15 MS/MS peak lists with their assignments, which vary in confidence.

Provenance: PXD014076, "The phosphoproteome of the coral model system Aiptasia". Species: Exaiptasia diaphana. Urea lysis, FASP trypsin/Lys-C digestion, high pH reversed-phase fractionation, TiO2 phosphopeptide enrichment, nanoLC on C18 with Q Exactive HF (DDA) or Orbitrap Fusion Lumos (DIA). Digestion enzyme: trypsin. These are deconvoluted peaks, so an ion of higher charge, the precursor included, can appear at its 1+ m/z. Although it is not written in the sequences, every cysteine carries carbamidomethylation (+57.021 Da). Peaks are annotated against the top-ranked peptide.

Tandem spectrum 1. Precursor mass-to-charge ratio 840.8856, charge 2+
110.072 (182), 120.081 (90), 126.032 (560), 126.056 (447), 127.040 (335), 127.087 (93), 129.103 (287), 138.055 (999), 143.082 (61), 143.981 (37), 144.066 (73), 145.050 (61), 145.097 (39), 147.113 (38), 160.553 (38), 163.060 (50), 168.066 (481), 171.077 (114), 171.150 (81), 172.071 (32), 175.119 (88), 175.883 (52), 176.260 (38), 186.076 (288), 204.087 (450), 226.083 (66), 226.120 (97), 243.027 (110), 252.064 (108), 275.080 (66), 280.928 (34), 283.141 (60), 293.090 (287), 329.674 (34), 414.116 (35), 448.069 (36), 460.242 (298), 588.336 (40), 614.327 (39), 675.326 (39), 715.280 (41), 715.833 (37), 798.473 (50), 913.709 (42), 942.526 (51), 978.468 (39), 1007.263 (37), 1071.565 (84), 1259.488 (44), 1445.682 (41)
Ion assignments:
129.103,y1-H2O
147.113,y1
460.242,y4
588.336,y5
798.473,y7
942.526,y9
1071.565,y10
Ranked matches:
- AS(ph)QGWEGSPIKPTDK, good

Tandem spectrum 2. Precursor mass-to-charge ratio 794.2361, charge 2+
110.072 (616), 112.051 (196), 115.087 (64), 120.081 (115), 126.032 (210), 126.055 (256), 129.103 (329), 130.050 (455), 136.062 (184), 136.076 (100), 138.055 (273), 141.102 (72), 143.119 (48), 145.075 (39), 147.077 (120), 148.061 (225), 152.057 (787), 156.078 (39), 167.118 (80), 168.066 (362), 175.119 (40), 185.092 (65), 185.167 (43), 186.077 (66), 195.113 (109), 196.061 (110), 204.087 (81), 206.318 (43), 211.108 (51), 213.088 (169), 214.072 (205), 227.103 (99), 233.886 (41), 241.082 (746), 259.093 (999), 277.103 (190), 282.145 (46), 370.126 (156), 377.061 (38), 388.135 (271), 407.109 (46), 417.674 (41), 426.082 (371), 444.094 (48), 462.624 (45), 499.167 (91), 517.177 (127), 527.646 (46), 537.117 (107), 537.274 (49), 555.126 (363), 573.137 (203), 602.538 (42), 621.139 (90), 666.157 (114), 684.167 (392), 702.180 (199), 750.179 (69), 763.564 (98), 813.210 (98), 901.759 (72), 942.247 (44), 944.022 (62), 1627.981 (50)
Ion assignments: none
Ranked matches: none found

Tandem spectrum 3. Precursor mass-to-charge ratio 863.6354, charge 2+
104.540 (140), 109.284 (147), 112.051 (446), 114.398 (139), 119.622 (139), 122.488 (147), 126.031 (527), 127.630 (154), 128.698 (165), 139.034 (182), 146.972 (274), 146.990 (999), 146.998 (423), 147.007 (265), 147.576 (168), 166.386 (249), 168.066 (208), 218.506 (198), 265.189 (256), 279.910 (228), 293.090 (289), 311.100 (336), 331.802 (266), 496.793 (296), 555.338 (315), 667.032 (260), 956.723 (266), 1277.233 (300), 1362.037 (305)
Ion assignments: none
Ranked matches: none found

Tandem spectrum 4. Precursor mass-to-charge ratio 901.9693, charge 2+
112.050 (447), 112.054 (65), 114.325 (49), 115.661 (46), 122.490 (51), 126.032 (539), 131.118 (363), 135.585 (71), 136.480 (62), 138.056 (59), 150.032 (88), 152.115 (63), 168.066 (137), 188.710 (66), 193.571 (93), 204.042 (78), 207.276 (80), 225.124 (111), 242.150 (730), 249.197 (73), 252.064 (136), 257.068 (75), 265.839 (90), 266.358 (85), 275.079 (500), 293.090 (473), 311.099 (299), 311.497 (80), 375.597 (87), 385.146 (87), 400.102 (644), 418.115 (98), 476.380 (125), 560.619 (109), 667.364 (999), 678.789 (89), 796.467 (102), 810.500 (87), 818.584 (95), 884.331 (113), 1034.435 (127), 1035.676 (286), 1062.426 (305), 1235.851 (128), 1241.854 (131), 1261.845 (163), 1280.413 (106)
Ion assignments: none
Ranked matches: none found

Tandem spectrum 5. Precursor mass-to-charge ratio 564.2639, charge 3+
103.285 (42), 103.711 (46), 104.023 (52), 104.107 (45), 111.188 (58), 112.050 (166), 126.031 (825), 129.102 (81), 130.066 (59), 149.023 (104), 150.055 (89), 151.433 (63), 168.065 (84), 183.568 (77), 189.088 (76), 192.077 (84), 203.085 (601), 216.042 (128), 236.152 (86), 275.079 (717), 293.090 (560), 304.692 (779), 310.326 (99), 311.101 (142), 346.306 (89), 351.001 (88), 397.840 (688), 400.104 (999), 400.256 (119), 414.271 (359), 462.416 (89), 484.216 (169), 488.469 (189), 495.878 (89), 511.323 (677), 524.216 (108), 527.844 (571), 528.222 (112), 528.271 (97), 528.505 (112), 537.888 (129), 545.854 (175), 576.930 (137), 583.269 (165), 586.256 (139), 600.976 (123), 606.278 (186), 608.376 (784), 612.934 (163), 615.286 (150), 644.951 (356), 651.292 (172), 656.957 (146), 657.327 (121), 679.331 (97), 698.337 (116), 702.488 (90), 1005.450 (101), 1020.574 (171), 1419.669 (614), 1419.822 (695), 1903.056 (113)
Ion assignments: none
Ranked matches: no reliable match

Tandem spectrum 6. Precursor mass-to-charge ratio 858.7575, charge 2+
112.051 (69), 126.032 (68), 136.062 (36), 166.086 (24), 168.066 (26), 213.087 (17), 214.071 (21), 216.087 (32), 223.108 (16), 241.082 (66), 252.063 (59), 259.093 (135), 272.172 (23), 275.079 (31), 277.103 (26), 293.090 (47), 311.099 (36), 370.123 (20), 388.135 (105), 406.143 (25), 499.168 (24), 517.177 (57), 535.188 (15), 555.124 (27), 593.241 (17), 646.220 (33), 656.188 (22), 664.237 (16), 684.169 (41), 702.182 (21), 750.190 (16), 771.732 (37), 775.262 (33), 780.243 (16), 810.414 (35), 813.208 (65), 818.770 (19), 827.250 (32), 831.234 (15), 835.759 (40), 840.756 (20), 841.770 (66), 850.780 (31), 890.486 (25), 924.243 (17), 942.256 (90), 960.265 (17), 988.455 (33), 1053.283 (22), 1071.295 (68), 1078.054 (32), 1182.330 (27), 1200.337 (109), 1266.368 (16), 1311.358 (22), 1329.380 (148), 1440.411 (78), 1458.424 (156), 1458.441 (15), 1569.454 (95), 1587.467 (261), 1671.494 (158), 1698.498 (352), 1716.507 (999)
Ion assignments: none
Ranked matches: unknown

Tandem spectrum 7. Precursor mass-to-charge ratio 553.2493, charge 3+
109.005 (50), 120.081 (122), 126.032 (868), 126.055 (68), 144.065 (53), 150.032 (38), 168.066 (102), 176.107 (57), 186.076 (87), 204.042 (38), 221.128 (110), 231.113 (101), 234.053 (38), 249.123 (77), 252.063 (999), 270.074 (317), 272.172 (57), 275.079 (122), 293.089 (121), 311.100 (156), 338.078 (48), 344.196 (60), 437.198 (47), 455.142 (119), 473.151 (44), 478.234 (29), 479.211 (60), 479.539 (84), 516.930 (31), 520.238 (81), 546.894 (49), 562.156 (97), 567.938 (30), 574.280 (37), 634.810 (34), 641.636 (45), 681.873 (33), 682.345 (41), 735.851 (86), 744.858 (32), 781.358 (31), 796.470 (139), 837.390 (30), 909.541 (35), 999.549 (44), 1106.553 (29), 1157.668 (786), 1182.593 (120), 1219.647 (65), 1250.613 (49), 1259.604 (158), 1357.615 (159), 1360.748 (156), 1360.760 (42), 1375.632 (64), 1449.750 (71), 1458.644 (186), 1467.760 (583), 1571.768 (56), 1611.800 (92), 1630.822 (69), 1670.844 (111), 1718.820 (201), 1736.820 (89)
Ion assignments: none
Ranked matches: no peptide assigned

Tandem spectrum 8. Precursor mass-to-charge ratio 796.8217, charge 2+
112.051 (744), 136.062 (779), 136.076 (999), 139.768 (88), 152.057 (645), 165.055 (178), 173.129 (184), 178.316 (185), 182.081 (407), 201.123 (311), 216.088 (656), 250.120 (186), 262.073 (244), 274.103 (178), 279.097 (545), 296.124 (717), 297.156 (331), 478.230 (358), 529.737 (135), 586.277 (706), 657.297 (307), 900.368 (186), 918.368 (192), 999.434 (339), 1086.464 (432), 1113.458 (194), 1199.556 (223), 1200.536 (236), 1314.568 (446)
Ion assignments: none
Ranked matches: none found

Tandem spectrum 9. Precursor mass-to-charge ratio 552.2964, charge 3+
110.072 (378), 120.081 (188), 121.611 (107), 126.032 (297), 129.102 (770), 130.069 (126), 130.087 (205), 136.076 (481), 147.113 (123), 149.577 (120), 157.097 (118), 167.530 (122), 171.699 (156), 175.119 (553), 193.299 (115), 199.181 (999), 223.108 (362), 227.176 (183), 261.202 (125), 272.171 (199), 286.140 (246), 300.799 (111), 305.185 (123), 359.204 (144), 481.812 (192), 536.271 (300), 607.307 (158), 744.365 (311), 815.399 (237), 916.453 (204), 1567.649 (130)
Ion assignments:
110.072,imm(H)
175.119,y1
199.181,a2
227.176,b2
286.140,internal LDG
536.271,y4
607.307,y5
744.365,y6
815.399,y7
916.453,y8
Ranked matches:
- LLLDGINTAHASHHR, firm

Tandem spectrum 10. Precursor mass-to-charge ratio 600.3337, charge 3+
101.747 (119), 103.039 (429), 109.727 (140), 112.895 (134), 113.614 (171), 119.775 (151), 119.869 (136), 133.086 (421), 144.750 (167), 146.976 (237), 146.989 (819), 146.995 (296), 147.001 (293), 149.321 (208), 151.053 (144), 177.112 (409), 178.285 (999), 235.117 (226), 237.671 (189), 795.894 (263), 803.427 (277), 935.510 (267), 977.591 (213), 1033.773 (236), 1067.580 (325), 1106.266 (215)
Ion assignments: none
Ranked matches: no reliable match

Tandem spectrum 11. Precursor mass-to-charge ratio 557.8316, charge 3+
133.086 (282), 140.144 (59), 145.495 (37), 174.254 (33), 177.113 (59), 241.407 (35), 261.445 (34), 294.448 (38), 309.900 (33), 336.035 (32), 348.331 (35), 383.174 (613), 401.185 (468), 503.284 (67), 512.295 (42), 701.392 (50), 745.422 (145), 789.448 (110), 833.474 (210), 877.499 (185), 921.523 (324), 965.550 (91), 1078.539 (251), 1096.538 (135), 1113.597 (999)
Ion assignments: none
Ranked matches: no peptide assigned

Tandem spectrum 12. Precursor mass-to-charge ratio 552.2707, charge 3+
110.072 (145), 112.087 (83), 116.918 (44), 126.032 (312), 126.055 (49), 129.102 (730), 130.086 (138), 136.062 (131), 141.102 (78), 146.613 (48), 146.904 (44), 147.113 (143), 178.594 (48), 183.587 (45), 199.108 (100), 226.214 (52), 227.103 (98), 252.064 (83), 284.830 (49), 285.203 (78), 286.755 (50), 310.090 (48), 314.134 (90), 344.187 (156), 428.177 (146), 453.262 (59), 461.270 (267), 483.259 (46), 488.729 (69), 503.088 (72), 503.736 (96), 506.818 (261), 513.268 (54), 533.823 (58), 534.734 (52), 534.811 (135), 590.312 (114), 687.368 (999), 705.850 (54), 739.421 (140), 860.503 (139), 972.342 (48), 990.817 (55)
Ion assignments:
112.087,imm(R-NH3)
129.102,y1-H2O
130.086,y1-NH3
147.113,y1
285.203,b2
314.134,internal PES
344.187,y6²⁺
428.177,internal PESN
461.270,y4
590.312,y5
687.368,y6
739.421,b7-H3PO4
Ranked matches:
- RKS(ph)VTQGMPESNLK, tentative
- RKSVT(ph)QGMPESNLK, speculative
These differ only in where the modification sits.

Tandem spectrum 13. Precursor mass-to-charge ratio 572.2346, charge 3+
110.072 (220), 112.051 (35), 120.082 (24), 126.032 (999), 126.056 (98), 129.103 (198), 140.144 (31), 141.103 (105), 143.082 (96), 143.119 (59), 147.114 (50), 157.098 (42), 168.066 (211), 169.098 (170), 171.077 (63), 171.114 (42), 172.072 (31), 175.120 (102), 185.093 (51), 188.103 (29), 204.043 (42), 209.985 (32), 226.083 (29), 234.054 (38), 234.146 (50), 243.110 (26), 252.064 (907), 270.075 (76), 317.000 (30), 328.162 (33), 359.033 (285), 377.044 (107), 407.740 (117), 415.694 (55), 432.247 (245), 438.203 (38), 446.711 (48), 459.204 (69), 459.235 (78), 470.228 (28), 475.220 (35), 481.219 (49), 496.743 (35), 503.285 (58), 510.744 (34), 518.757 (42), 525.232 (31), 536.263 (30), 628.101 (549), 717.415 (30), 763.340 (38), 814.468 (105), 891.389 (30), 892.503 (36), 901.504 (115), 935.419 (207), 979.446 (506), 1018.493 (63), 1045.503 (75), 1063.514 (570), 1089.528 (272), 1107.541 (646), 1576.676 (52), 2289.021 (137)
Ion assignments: none
Ranked matches: no peptide assigned

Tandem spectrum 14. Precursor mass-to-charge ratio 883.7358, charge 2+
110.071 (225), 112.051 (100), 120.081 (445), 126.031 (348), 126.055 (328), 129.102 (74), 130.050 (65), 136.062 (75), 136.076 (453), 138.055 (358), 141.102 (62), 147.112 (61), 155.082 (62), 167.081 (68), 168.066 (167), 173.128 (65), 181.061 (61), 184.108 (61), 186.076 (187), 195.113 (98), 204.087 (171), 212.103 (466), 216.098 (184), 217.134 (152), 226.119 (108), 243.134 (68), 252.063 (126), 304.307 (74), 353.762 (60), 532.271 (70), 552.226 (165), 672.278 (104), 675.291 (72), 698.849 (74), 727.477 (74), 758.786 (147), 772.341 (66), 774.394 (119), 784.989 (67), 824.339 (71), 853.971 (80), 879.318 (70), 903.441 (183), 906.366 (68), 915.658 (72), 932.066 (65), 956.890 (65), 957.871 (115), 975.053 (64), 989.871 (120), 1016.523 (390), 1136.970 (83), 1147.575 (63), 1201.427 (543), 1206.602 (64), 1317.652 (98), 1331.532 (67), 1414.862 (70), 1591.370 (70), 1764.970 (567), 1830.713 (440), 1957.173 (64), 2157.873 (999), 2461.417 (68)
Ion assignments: none
Ranked matches: unidentified

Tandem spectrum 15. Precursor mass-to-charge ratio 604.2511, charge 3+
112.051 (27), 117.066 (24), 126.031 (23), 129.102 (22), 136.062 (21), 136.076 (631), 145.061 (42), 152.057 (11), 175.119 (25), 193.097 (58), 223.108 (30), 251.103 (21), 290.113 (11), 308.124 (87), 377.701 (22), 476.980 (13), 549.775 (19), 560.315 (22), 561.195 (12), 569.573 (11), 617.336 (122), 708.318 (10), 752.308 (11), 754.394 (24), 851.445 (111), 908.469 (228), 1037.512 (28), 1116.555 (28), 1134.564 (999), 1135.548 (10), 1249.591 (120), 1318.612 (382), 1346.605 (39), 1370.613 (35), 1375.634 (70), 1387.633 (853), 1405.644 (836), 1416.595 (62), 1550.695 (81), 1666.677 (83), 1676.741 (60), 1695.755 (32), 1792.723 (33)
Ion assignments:
117.066,a2
136.076,imm(Y)
145.061,b2
175.119,y1
223.108,internal YS-CO
251.103,internal YS
290.113,b3-H2O
308.124,b3
377.701,y7²⁺
560.315,y5
617.336,y6
752.308,y14²⁺
754.394,y7
851.445,y8
908.469,y9
1037.512,y10
1116.555,y11-H2O
1134.564,y11
1249.591,y12
1318.612,y13-H3PO4
1405.644,y14-H3PO4
1416.595,y13
1666.677,y15
Ranked matches:
- SGYSS(ph)DPEGPHGGTLNR, tentative
- SGYS(ph)SDPEGPHGGTLNR, speculative
These differ only in where the modification sits.